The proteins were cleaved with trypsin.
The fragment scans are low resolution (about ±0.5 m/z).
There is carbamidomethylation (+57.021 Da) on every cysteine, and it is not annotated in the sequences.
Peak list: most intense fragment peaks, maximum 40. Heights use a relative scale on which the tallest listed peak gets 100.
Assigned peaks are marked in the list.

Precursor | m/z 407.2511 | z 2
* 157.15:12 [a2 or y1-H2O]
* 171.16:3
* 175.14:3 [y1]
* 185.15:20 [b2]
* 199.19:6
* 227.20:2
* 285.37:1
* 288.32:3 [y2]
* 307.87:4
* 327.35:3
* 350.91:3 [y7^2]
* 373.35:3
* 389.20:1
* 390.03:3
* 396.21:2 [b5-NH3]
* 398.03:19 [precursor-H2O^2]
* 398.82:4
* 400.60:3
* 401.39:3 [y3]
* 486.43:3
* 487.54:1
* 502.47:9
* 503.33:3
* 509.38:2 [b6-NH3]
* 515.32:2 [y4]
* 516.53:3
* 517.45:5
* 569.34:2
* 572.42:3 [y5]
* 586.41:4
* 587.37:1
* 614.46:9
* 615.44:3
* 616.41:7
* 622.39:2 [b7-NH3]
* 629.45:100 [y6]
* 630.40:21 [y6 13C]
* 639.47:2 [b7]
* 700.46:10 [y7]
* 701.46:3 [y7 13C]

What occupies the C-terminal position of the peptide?
The residue is arginine (R).

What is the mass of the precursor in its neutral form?
812.488 Da, calculated as (m/z − 1.00728) × 2.

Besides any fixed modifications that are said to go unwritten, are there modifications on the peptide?
No modifications to list.

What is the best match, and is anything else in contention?
LAGGNLLR
Conf.: very high, 99%
Other contenders: none close

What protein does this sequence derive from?
Dipeptidase (CGI_10017778, K1QAA3), residues 507 to 514 (other genes whose proteins hold it: 3).